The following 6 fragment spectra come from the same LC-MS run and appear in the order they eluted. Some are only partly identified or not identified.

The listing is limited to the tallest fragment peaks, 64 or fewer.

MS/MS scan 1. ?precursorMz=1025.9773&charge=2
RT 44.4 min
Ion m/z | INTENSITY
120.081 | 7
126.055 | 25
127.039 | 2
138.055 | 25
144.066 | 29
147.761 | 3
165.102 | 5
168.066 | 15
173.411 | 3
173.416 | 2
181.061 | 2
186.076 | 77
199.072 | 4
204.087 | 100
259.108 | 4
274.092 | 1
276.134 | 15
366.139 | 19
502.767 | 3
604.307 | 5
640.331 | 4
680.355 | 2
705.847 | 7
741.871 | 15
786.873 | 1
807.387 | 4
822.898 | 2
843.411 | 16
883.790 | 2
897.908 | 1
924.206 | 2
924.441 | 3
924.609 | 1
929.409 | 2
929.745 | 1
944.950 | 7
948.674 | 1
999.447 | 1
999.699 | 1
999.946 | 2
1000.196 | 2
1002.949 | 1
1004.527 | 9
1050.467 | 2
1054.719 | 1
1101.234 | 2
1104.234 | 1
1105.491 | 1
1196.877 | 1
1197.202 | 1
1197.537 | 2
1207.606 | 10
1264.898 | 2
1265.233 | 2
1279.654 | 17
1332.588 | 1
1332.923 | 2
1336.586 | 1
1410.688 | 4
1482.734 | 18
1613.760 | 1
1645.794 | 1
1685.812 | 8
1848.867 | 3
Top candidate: unidentified

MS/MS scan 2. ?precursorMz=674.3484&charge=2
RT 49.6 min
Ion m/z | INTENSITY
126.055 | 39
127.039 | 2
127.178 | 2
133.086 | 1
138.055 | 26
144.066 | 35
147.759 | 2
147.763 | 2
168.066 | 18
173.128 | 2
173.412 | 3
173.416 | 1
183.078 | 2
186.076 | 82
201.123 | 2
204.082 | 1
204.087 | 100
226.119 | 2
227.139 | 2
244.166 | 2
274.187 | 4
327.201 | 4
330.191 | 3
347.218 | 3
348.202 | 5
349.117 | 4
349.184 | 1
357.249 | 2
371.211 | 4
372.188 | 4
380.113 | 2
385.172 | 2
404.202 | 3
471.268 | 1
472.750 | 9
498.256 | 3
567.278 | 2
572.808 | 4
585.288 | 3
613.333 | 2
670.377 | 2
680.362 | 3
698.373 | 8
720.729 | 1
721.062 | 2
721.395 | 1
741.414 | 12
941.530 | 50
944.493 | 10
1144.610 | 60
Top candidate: no reliable match

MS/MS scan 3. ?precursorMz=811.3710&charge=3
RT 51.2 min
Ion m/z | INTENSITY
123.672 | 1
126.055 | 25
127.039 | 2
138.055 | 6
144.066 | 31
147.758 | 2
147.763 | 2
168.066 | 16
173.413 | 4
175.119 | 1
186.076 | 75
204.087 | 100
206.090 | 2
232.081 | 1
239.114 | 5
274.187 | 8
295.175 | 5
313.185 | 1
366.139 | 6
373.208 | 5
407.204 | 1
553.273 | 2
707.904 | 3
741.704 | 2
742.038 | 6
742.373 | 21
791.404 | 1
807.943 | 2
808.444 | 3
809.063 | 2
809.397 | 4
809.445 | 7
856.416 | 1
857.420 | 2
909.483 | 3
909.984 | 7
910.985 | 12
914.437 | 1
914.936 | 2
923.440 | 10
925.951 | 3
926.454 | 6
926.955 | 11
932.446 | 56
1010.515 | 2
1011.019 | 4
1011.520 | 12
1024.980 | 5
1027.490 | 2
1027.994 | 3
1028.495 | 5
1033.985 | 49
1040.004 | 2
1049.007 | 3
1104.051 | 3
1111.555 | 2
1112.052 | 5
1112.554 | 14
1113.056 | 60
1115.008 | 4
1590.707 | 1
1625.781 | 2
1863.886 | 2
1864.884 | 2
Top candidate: unknown

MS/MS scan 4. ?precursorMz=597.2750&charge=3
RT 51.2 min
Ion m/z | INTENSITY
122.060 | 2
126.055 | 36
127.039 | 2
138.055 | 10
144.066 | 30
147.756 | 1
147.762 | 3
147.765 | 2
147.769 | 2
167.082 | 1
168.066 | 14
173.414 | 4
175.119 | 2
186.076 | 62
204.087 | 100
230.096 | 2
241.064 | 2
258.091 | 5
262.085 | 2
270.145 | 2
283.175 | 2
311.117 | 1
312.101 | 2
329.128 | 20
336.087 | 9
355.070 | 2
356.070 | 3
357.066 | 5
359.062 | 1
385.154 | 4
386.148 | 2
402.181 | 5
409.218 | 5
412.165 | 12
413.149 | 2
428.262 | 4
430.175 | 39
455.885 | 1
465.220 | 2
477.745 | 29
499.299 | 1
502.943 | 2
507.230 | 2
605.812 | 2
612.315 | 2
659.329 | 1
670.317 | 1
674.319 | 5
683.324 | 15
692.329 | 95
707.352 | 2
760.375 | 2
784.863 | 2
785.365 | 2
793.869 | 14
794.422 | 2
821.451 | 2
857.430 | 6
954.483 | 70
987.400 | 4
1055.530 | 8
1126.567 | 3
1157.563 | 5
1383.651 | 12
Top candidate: C(cam)PATPPTC(cam)APGVR with O-linked sugar of composition HexNAc2 (+406.159 Da); the site is not settled
How sure: fairly confident, 90%
Also possible: none
Labelled peaks:
138.055: oxonium HexNAc fragment
144.066: oxonium HexNAc fragment
168.066: oxonium HexNAc-2H2O
175.119: y1
186.076: oxonium HexNAc-H2O
204.087: oxonium HexNAc
230.096: a2
258.091: b2
262.085: internal TC(cam)
270.145: internal PAT
311.117: b3-H2O
329.128: b3
386.148: internal C(cam)APG
402.181: a4
412.165: b4-H2O
428.262: y4
430.175: b4
477.745: y9++
499.299: y5
612.315: y12++
659.329: y6
692.329: Y0++
760.375: y7
793.869: Y1++
857.430: y8
954.483: y9
1055.530: y10
1126.567: y11
1383.651: Y0

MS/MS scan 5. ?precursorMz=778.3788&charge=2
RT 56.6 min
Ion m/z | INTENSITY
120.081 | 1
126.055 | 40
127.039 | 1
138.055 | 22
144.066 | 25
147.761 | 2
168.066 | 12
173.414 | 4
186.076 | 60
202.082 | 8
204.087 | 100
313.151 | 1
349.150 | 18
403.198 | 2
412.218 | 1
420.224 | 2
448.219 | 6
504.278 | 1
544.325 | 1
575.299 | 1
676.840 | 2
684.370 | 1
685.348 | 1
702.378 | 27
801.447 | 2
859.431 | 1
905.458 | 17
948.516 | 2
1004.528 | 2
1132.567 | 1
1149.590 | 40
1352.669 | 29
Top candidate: SNFVPTNVGSK + O-linked sugar of composition HexNAc2 (+406.159 Da) (site open)
How sure: fairly confident, 90%
Also possible: none
Labelled peaks:
120.081: imm F
138.055: oxonium HexNAc fragment
144.066: oxonium HexNAc fragment
168.066: oxonium HexNAc-2H2O
186.076: oxonium HexNAc-H2O
202.082: b2
204.087: oxonium HexNAc
313.151: internal PTN
349.150: b3
412.218: internal VPTN
420.224: a4
448.219: b4
504.278: y5
575.299: Y0++
676.840: Y1++
684.370: y7-H2O
685.348: y7-NH3
702.378: y7
801.447: y8
859.431: b8
948.516: y9
1149.590: Y0
1352.669: Y1

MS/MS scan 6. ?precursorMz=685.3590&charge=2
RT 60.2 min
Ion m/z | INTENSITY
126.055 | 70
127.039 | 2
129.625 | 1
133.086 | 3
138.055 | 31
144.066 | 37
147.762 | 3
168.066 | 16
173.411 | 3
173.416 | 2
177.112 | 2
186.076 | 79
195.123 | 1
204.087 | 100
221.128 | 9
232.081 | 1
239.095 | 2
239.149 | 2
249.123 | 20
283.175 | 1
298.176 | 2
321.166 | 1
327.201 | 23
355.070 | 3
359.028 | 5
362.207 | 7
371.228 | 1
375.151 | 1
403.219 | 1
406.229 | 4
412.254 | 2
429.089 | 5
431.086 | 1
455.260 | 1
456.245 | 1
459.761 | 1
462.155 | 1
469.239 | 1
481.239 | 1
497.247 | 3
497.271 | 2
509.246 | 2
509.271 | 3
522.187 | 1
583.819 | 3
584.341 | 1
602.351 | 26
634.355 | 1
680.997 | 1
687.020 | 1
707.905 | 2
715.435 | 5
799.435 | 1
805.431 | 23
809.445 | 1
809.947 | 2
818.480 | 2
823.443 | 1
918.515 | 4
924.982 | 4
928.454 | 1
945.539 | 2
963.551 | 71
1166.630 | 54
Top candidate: not identified

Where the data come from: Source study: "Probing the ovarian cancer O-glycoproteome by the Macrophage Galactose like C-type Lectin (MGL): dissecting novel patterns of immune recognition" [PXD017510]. Species: Homo sapiens. Conditions of this sample: strain: OVCAR-3; material: secretome (conditioned culture medium); genotype: COSMC knockout (SimpleCell); medium: RPMI 1640 with 10% fetal calf serum; health: ovarian cancer; extract: VVA lectin weak affinity chromatography Tn-glycopeptide enrichment. For digestion, trypsin was used. Instrument used: Orbitrap Fusion. Fragmentation used: HCD.